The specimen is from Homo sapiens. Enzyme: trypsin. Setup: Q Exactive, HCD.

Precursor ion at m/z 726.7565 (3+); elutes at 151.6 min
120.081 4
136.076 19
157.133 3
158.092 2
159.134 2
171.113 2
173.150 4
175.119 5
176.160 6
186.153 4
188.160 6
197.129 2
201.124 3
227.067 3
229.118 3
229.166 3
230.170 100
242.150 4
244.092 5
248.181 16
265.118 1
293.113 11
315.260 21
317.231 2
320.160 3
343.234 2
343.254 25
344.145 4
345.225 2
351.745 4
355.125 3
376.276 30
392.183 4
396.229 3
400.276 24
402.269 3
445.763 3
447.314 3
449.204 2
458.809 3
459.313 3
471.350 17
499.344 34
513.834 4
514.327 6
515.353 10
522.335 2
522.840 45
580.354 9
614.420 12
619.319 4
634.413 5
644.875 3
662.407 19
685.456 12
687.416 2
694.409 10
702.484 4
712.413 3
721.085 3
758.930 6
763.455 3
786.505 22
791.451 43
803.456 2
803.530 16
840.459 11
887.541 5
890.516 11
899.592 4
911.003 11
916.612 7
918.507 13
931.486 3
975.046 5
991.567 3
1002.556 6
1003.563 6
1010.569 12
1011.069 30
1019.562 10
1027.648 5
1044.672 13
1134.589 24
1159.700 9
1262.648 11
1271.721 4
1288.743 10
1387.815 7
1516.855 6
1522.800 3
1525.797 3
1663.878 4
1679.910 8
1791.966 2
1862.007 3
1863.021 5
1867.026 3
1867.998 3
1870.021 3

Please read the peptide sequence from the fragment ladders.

The 3+ precursor ion, m/z 726.7565, has neutral mass 2177.248 Da.

We read the y series from the C-terminus, starting from water plus a proton (19.018):
y1 376.276: +357.258 = K(+229.16)
y ion 702.484: +326.208 = unidentified residues
y ion 803.530: +101.046 = T
y ion 916.612: +113.082 = L/I
y ion 1044.672: +128.060 = Q
y ion 1159.700: +115.028 = D
y ion 1288.743: +129.043 = E
y ion 1387.815: +99.072 = V
y ion 1516.855: +129.040 = E
y ion 1679.910: +163.055 = Y
Gap between the last y ion and the whole peptide (MH+): 498.34 = possibly L/I + R, after taking off the terminal +229.16

b ladder as read from the N-terminus, with a proton (1.007) as the base:
b1 343.254: +342.247 = L/I with the terminal +229.16
b2 400.276: +57.022 = G
b3 499.344: +99.068 = V
b4 662.407: +163.063 = Y
b5 791.451: +129.044 = E
b6 890.516: +99.065 = V
b7 1019.562: +129.046 = E
b8 1134.589: +115.027 = D
b9 1262.648: +128.059 = Q

The steps fix [+229.1629]-LGVYEVEDQLT[326.208]K[+229.1629], where a mass stands for residues that they leave open. Read L as L or I.

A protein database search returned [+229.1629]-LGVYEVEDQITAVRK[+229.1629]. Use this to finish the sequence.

326.208 = AVR (calculated 326.207)
Its calculated mass is 2177.246 Da, and the precursor gives 2177.248.

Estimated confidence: very strong
Fragment annotation:
mz,ion
136.076,imm(Y)
171.113,int AV
201.124,int EV-CO
229.118,int EV
230.170,intact tag
242.150,int QI
244.092,int DQ
265.118,int YE-CO
293.113,int YE
315.260,a1
320.160,int GVY
343.234,y4-NH3++
343.254,b1
344.145,int VED
351.745,y4++
376.276,y1
392.183,int VYE
400.276,b2
402.269,y5++
449.204,int GVYE
458.809,y6++
471.350,a3
499.344,b3
513.834,y7-H2O++
514.327,y7-NH3++
515.353,y2-NH3
522.840,y7++
580.354,y8++
614.420,y3-NH3
634.413,a4
644.875,y9++
662.407,b4
685.456,y4-NH3
694.409,y10++
702.484,y4
721.085,parent-NH3+++
758.930,y11++
763.455,a5
786.505,y5-NH3
791.451,b5
803.530,y5
840.459,y12++
890.516,b6
899.592,y6-NH3
916.612,y6
918.507,y14++
991.567,a7
1019.562,b7
1027.648,y7-NH3
1044.672,y7
1134.589,b8
1159.700,y8
1262.648,b9
1271.721,y9-NH3
1288.743,y9
1387.815,y10
1516.855,y11
1679.910,y12